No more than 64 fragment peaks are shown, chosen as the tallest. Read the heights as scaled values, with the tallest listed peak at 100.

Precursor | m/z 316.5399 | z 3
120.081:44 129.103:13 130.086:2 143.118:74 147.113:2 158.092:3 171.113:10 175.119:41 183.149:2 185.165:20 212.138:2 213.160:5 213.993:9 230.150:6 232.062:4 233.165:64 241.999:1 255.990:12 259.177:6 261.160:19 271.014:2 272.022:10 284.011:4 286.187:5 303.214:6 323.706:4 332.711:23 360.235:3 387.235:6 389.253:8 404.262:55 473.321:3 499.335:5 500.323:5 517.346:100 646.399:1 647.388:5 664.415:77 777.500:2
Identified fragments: {"175.119": "y1 +R", "303.214": "y2 +K", "404.262": "y3 +T", "517.346": "y4 +I", "259.177": "y4++", "664.415": "y5 +F", "332.711": "y5++", "777.500": "y6 +I", "389.253": "y6++", "171.113": "b2 +AV", "158.092": "y1-NH3", "286.187": "y2-NH3", "387.235": "y3-NH3", "499.335": "y4-H2O", "500.323": "y4-NH3", "646.399": "y5-H2O", "647.388": "y5-NH3", "323.706": "y5-H2O++", "143.118": "a2", "185.165": "internal-VI-CO", "212.138": "internal-TK-H2O", "213.160": "internal-VI", "230.150": "internal-TK", "233.165": "internal-IF-CO", "261.160": "internal-IF", "120.081": "F immonium"}
Candidate sequences:
1. AVIFITKR, 0.99
Elemental formula: C45H78N12O10
Theoretical neutral mass: 946.5964 Da
Error: +1.6 ppm
Explained intensity: 90%
Precursor neutral mass: 946.598 Da
Residues the ladder does not order: A1-V2

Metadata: Species: Homo sapiens. enzyme=trypsin. The technique used to fragment the peptides was HCD.